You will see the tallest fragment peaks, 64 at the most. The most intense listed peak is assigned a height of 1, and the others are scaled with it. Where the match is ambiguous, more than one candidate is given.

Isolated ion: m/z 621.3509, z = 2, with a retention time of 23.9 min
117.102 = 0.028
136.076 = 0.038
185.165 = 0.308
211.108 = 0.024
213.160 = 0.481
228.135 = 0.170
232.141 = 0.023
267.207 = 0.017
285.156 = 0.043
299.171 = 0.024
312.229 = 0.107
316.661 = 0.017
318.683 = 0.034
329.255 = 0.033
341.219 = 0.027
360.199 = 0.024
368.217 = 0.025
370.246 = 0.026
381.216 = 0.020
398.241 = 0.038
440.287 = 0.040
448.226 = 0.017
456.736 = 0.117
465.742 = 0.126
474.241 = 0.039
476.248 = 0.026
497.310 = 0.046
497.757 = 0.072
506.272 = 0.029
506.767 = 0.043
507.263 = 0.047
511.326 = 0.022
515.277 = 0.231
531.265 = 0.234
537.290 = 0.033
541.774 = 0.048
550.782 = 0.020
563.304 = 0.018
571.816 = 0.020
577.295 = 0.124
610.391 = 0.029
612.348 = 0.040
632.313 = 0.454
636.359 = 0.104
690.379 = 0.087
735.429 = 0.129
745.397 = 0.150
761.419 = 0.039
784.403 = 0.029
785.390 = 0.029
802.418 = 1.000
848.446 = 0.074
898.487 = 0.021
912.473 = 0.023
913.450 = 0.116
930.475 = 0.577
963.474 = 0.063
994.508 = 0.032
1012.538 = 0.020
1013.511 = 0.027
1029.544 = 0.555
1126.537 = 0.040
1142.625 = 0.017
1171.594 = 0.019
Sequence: VIVQGLTGNQGR, 99%
Theoretical neutral mass: 1240.6888 Da; Error: -1.2 ppm; Matched intensity: 80%; Backbone bonds with an ion: 10 of 11; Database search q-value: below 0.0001; Protein match: Succinate--CoA ligase [ADP-forming] subunit alpha (sucD, A0A0D8FSZ0); Species: Ferrimicrobium acidiphilum; Measured neutral mass: 1240.687 Da
What each peak is: 185.165 = a2, 213.160 = b2, 228.135 = int(VQ), 232.141 = y2, 285.156 = int(VQG), 299.171 = int(QGL), 312.229 = b3, 316.661 = y6^2, 341.219 = int(IVQ), 360.199 = y3, 398.241 = int(IVQG), 440.287 = b4, 456.736 = y9-H2O^2, 465.742 = y9^2, 474.241 = y4, 497.310 = b5, 506.272 = y10-H2O^2, 506.767 = y10-NH3^2, 515.277 = y10^2, 531.265 = y5, 563.304 = y11-NH3^2, 571.816 = y11^2, 610.391 = b6, 612.348 = precursor-H2O^2, 632.313 = y6, 745.397 = y7, 784.403 = y8-H2O, 785.390 = y8-NH3, 802.418 = y8, 912.473 = y9-H2O, 913.450 = y9-NH3, 930.475 = y9, 1029.544 = y10, 1142.625 = y11
Likely also present: RHGSVVVYDSALTETAR, charge 3, m/z 620.99; its peaks: 476.248 = y4, 537.290 = b5, 577.295 = y5, 636.359 = b6, 690.379 = y6, 735.429 = b7, 761.419 = y7, 848.446 = y8, 898.487 = b8, 963.474 = y9, 1013.511 = b9, 1126.537 = y10, 1171.594 = b11

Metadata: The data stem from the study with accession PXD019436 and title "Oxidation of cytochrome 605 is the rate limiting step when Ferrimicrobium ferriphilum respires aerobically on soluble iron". Organism: Ferrimicrobium acidiphilum DSM 19497. Sample details: strain: DSM 19497; material: cells. Enzyme used for proteolysis: trypsin. The peptide ions were fragmented by HCD; the mass spectrometer was Orbitrap Fusion.